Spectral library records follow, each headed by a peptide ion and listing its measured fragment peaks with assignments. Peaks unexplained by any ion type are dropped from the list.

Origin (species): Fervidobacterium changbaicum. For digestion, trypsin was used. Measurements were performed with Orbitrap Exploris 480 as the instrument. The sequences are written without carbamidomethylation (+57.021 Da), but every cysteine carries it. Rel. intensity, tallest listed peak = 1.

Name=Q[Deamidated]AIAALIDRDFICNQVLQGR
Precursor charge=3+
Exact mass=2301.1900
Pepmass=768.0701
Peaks
120.081 0.21 = imm. F
157.134 0.11 = AI-28 internal
173.092 0.30 = a2
175.119 0.14 = y1
183.077 0.12 = b2-18
185.129 0.13 = AI internal
201.087 0.78 = b2
232.140 0.13 = y2
296.161 0.31 = b3-18
314.170 0.13 = b3
360.199 0.11 = y3
367.198 0.28 = b4-18
438.235 0.17 = b5-18
456.249 0.13 = b5
473.285 0.29 = y4
572.347 0.19 = y5
753.385 0.22 = y12^2+
810.909 0.12 = y13^2+
814.453 0.18 = y7
867.444 0.56 = y14^2+
923.984 0.54 = y15^2+
924.485 0.78 = y15^2+ isotope
950.992 0.16 = y16-17^2+
959.504 0.75 = y16^2+
974.484 0.29 = y8
986.503 0.17 = y17-17^2+
995.023 1.00 = y17^2+
1051.576 0.35 = y18^2+
1087.558 0.11 = y9
Assignment confidence: 99%

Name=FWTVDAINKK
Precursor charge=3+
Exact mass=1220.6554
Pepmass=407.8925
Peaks
120.081 1.00 = imm. F
129.102 0.21 = y1-18
130.086 0.04 = y1-17
147.113 0.06 = y1
159.092 0.25 = imm. W
275.208 0.07 = y2
287.189 0.03 = y5^2+
306.161 0.12 = a2
334.154 0.06 = b2
389.250 0.12 = y3
444.760 0.03 = y8^2+
502.332 0.06 = y4
573.371 0.07 = y5
688.399 0.27 = y6
787.467 0.07 = y7
888.516 0.05 = y8
Assignment confidence: 99%

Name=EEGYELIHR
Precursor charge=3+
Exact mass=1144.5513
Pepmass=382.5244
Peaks
136.076 1.00 = imm. Y
175.119 0.53 = y1
193.097 0.74 = GY-28 internal
221.092 0.27 = GY internal
231.098 0.11 = a2
241.082 0.18 = b2-18
269.677 0.08 = y4^2+
312.178 0.51 = y2
325.192 0.26 = y5-18^2+
334.199 0.10 = y5^2+
350.134 0.12 = EGY internal
425.262 0.41 = y3
538.346 0.41 = y4
649.381 0.09 = y5-18
667.388 0.39 = y5
Assignment confidence: 99%